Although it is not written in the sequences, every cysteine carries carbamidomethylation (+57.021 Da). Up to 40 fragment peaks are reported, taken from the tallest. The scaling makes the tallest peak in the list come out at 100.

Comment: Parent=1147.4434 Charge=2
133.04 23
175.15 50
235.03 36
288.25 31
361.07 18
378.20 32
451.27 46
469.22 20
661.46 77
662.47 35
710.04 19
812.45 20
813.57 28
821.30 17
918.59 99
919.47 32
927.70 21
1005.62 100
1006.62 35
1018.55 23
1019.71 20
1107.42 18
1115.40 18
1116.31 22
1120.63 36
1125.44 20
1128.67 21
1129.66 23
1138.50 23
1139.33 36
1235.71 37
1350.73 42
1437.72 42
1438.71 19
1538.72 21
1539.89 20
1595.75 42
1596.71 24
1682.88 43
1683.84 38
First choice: SM[Oxidation]CGCSGTSDDDSPCPLYLR, probability 99%
Formula: C89H140N26O37S4
Precursor error: -1.4 ppm
Cleavages seen: 14 of 19
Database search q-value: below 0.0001
Source protein: Microneme protein MIC2 (MIC2, S8F9G8)
Protein positions: 227-246
Protein's organism: Toxoplasma gondii
Observed mass: 2292.872 Da
Annotation: y1 (175.15), y2 (288.25), y3 (451.27), y5 (661.46), y7 (918.59), y8 (1005.62), y9 (1120.63), y10 (1235.71), y11 (1350.73), y12 (1437.72), y13 (1538.72), y14 (1595.75), y15 (1682.88), b2 (235.03), precursor-H2O^2 (1138.50), precursor-NH3^2 (1139.33), y5 isotope (662.47), y7 isotope (919.47), y8 isotope (1006.62), y12 isotope (1438.71), y13 isotope (1539.89), y14 isotope (1596.71), y15 isotope (1683.84)

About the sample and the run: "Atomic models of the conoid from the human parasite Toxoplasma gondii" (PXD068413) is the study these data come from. The sample originates from Toxoplasma gondii. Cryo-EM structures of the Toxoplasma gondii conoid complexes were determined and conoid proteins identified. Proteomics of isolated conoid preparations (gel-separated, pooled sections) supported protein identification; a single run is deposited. Isolated conoid preparation run on 12% Bis-Tris SDS-PAGE, lanes cut into three sections and pooled, in-gel trypsin digestion; 2 h gradient on C18 CSH nanocolumn, Orbitrap Eclipse OT-IT-HCD. Digestion of the proteins employed trypsin. Acquisition instrument: Orbitrap Eclipse. Low-resolution MS/MS; allow 0.5 m/z on fragment masses.